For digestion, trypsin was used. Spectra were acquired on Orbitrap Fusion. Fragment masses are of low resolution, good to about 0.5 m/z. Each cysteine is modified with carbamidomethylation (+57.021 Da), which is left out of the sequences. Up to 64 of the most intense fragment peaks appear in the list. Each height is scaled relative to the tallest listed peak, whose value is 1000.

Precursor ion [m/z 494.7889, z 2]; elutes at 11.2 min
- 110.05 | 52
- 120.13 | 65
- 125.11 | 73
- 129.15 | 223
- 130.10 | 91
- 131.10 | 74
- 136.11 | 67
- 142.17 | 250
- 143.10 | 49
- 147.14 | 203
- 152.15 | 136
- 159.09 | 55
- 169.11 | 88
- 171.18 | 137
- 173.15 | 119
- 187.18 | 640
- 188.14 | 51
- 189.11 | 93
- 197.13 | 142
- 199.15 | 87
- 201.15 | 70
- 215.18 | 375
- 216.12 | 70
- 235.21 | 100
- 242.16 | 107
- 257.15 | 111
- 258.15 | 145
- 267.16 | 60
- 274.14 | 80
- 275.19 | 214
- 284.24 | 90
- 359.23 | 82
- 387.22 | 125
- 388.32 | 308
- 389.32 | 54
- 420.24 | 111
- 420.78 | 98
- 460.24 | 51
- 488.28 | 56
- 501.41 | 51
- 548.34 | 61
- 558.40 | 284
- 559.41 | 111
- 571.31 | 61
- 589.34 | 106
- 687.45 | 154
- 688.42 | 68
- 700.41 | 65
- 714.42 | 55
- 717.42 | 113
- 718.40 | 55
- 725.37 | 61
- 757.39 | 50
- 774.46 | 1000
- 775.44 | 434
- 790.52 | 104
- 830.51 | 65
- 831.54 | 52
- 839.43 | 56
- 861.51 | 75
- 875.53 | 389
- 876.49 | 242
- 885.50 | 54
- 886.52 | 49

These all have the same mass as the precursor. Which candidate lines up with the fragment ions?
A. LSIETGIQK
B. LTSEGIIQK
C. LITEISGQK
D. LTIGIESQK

B, sequence LTSEGIIQK.

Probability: 0.99
Assigned peaks: 147.14 is y1, 275.19 is y2, 388.32 is y3, 501.41 is y4, 558.40 is y5, 687.45 is y6, 774.46 is y7, 875.53 is y8, 215.18 is b2, 488.28 is b5, 714.42 is b7, 129.15 is y1-H2O, 257.15 is y2-H2O, 258.15 is y2-NH3, 757.39 is y7-NH3, 197.13 is b2-H2O, 284.24 is b3-H2O, 187.18 is a2, 274.14 is a3, 460.24 is a5, 389.32 is y3 isotope, 559.41 is y5 isotope, 688.42 is y6 isotope, 775.44 is y7 isotope, 876.49 is y8 isotope